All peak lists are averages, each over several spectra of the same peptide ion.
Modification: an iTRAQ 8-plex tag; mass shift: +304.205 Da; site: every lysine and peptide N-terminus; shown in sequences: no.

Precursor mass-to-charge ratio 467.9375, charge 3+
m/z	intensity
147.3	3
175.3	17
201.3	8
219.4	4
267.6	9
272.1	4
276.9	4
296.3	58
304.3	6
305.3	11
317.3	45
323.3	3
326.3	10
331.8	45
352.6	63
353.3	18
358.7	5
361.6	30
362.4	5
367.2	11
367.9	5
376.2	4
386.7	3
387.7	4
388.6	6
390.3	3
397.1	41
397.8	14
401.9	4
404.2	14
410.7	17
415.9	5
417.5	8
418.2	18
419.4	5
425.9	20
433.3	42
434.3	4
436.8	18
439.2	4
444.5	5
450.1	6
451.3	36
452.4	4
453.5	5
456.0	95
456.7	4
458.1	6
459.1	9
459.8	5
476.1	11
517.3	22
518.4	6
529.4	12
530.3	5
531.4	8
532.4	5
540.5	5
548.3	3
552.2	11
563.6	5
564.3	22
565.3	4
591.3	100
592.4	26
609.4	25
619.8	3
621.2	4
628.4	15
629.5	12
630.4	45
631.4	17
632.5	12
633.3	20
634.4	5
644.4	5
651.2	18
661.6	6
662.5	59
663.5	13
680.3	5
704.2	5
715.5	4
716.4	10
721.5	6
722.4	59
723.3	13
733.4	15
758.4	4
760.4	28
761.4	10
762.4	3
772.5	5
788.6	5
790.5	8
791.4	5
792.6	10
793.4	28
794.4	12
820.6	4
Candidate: QMSAAGTK [near certain]
Elemental formula: C45[13C]14H104N16[15N]2O18S
Bond coverage: 7 of 7
Protein: 5-methyltetrahydropteroyltriglutamate--homocysteine methyltransferase 1 (MS1, O50008)
Protein positions: 48-55
Protein's organism: Arabidopsis thaliana
Matched peaks:
  305.3 y3++
  352.6 b4-H2O++
  361.6 b4++
  376.2 y5++
  397.1 b5++
  425.9 b6++
  433.3 b1
  451.3 y1
  452.4 y1 M+1
  552.2 y2
  564.3 b2
  565.3 b2 M+1
  609.4 y3
  633.3 b3-H2O
  634.4 b3-H2O M+1
  722.4 b4
  723.3 b4 M+1
  793.4 b5
  794.4 b5 M+1

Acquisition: The material is from Arabidopsis thaliana. The experiment used CID for fragmentation. MS2 resolution: low (0.5 m/z tolerance).